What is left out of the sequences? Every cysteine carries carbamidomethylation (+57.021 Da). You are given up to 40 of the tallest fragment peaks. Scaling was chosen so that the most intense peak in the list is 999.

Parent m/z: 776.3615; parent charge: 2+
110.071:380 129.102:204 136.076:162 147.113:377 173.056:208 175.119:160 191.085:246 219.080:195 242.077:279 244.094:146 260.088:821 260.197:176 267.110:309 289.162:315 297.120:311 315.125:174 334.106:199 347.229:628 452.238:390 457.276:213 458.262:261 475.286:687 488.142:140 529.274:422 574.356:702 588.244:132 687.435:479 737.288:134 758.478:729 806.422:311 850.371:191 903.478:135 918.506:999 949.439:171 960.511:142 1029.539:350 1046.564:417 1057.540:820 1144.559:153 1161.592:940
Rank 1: GDSMDQCALVQSIK
Posterior probability: 99%
Molecular formula: C62H106N18O24S2
Calculated mass: 1550.7069 Da
Error: +1.0 ppm
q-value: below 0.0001
Protein's organism: Bos taurus
Measured neutral mass: 1550.708 Da
Identified fragments: {"918.506": "y8", "1161.592": "y10", "260.088": "b3", "758.478": "y7", "574.356": "y5", "475.286": "y4", "347.229": "y3", "687.435": "y6", "1046.564": "y9", "147.113": "y1", "1029.539": "y9-NH3", "242.077": "b3-H2O", "458.262": "y4-NH3", "191.085": "int(SM-CO)", "457.276": "y4-H2O", "173.056": "b2", "129.102": "y1-H2O", "334.106": "int(DSM)", "219.080": "int(SM)", "260.197": "y2", "1144.559": "y10-NH3", "244.094": "int(DQ)", "488.142": "b5-H2O"}

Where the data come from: Source species: Bos taurus. Sample details: strain: Holstein; material: rumen epithelium. enzyme=trypsin. MS2 spectra: HCD, acquired on Q Exactive HF.